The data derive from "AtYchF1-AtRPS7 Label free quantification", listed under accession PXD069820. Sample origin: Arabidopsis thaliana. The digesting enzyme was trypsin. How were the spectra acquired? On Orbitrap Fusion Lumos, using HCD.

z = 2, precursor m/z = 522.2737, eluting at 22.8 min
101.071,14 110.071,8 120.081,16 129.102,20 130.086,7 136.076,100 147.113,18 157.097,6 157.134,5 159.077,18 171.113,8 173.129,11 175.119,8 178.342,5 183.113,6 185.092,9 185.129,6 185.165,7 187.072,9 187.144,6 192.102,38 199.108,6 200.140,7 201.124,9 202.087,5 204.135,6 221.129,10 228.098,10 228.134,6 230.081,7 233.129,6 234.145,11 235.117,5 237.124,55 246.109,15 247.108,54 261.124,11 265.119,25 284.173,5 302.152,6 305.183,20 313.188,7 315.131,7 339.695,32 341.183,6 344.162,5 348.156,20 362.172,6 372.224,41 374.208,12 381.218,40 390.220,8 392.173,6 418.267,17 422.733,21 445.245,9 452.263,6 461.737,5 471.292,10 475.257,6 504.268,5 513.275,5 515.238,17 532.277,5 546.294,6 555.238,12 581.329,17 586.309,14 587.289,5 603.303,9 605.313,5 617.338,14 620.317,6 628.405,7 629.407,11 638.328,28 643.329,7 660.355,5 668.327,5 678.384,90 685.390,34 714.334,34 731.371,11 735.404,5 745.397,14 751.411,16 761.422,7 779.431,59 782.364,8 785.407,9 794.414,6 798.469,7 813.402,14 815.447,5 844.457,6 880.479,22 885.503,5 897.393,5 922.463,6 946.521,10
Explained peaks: y1-H2O 129.102, y1-NH3 130.086, Imm-Y 136.076, y1 147.113, internal LA-CO 157.134, internal TP-CO 171.113, internal LA 185.129, internal TP 199.108, y4-NH3^2+ 201.124, internal PY-CO 233.129, y2 234.145, a2 237.124, b2-H2O 247.108, internal PY 261.124, b2 265.119, y3 305.183, y6^2+ 339.695, internal TPY-H2O 344.162, b3-H2O 348.156, internal TPY 362.172, internal PYL 374.208, y7-H2O^2+ 381.218, y7^2+ 390.220, y4 418.267, internal PYLA 445.245, internal TPYL 475.257, parent-H2O^2+ 513.275, internal PYLAS 532.277, y5 581.329, y6 678.384, y7-H2O 761.422, y7 779.431, y8 880.479
Possible sequences:
  YTTPYLASK, 99%
Monoisotopic mass: 1042.5335 Da | Precursor mass error: -0.6 ppm | Bond coverage: 8 of 8 | Observed mass: 1042.533 Da | Order not fixed by the main ion series: none
Probable co-eluting peptide: TGSIVDVPAGK, 2+, precursor 522.29. Ions: b2 159.077, y2 204.135, b3 246.109, y4 372.224, y5 471.292, y7 685.390, y8 798.469, y9 885.503